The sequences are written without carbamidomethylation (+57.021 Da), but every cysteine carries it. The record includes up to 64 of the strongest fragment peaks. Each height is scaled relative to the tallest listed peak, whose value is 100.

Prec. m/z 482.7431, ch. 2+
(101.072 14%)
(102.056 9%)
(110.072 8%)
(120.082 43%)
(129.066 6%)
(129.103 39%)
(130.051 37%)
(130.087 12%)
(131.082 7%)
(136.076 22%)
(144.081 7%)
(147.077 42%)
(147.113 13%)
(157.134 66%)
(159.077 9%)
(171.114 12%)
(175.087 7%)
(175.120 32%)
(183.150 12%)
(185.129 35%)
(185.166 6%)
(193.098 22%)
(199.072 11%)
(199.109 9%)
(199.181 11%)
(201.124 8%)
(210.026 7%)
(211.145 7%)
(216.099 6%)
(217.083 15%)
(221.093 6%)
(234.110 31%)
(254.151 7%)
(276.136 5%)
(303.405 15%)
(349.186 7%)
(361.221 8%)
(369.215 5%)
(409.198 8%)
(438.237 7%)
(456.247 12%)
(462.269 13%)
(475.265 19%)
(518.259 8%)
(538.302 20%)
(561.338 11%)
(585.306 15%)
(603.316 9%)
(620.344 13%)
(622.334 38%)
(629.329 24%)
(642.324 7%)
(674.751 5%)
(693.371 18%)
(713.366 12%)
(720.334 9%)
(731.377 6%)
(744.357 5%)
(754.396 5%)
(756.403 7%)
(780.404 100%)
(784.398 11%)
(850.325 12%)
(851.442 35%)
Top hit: TPIGSFQSQ
Chance of being right: 99%
Chemical formula: C42H65N11O15
Theoretical neutral mass: 963.4662 Da
Precursor error: +5.7 ppm
Matched intensity: 27%
Source protein: Acetyl-CoA acetyltransferase 1, isoform A (Acat1, Q9W3N9)
Neutral mass: 963.472 Da
Termini: one end was not made by the enzyme
Peak labels: [(147.077, "y1"), (234.110, "y2"), (199.109, "b2"), (369.215, "b4"), (456.247, "b5"), (603.316, "b6"), (731.377, "b7"), (129.066, "y1-H2O"), (130.051, "y1-NH3"), (216.099, "y2-H2O"), (217.083, "y2-NH3"), (438.237, "b5-H2O"), (585.306, "b6-H2O"), (713.366, "b7-H2O"), (171.114, "a2"), (101.072, "Q immonium"), (120.082, "F immonium")]

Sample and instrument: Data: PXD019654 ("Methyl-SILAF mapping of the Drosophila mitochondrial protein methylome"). Species sampled: Drosophila melanogaster. The study maps mitochondrial protein methylation in Drosophila larvae using stable isotope labelling of amino acids in flies (methyl-SILAF) on holidic food. These runs appear to test whether folate species contribute methyl groups to proteins: larvae were fed heavy-labelled serine and total lysates were compared with a background run. The protease used was trypsin. These are HCD spectra.